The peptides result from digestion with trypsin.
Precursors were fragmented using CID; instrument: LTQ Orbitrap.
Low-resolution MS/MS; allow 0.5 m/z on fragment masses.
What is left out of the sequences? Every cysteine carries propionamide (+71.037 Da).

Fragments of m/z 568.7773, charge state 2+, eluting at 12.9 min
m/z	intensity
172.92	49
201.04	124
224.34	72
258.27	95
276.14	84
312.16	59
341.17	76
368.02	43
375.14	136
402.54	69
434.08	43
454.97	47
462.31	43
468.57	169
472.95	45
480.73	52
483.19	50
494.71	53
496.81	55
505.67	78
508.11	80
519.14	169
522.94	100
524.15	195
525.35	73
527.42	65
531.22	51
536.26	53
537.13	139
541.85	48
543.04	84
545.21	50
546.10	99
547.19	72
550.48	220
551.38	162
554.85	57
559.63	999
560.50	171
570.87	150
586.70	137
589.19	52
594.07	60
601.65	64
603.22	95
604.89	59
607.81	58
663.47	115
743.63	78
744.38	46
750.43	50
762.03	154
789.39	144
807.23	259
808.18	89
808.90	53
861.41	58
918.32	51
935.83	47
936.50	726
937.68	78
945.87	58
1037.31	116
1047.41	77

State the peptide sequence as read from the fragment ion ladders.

Precursor m/z 568.7773 at 2+ works out to 1135.540 Da neutral mass.

y series, reading in from the C-terminus, initial value water plus a proton (19.018):
y2 276.14: +257.12 = a gap (could be A + W, or E + K/Q, or R + T, in either order)
y3 375.14: +99.00 = V
y5 603.22: +228.08 = a gap (could be D + L/I, or E + V, or M + P, or N + N, in either order)
y6 750.43: +147.21 = maybe F, or M(+15.99)
y7 807.23: +56.80 = G
y8 936.50: +129.27 = E
y9 1037.31: +100.81 = T
Step from the last y ion to MH+: 99.24 = V

Reading from the N-terminal end, the b series starts at a proton (1.007):
b2 201.04: +200.03 = a gap (could be A + E, or L/I + S, or T + V, in either order)
b? 762.03: +560.99 = a gap (residues unknown)
b? 861.41: +99.38 = V
Gap from the last b ion to MH+ - H2O: 257.13 = a gap (could be A + W, or E + K/Q, or R + T, in either order)

Sequence with mass gaps: VTEG[gap 147.21][gap 228.08]V[gap 257.12].

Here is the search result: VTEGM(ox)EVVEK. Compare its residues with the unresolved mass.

147.21: M(ox), 147.035 by calculation
228.08: EV, 228.111 by calculation
257.12: EK, 257.138 by calculation
The peptide's calculated mass is 1135.543 Da.

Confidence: confident, 99%
Peak assignments: 276.14 y2 +EK, 375.14 y3 +V, 603.22 y5 +EV, 750.43 y6 +M(ox), 807.23 y7 +G, 936.50 y8 +E, 468.57 y8^2, 1037.31 y9 +T, 519.14 y9^2, 201.04 b2 +VT, 762.03 b7, 861.41 b8 +V, 789.39 y7-H2O, 918.32 y8-H2O, 312.16 b3-H2O, 172.92 a2, 559.63 parent-H2O^2, 808.18 y7 M+1, 937.68 y8 M+1